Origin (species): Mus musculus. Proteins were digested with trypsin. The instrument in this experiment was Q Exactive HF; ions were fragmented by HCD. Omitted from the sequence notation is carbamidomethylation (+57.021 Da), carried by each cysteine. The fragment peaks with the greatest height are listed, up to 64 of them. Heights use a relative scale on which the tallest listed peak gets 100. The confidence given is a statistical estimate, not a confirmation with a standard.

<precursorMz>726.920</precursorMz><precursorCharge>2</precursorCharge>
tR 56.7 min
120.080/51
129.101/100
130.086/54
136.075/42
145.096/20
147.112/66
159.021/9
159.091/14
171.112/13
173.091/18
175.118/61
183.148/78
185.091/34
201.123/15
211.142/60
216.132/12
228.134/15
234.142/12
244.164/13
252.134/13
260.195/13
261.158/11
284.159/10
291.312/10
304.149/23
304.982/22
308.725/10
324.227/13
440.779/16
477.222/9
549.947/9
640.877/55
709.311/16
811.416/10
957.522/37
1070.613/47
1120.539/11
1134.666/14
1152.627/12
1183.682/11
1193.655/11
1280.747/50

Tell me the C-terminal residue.
Lysine [K].

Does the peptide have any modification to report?
The answer is no.

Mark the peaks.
{"y1-H2O": 129.101, "y1-NH3": 130.086, "a2": 145.096, "y1": 147.112, "b2": 173.091, "b3-H2O": 252.134, "y2": 260.195, "int PLL": 324.227, "y11++": 640.877, "y8": 957.522, "y9": 1070.613, "b11": 1193.655, "y11": 1280.747}

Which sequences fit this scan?
ATPLLESRPDLLK (very strong)

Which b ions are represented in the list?
b2 and b11.

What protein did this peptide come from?
CDK5 regulatory subunit-associated protein 2 (Cdk5rap2, Q8K389), residues 781 to 793.

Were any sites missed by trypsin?
Zero.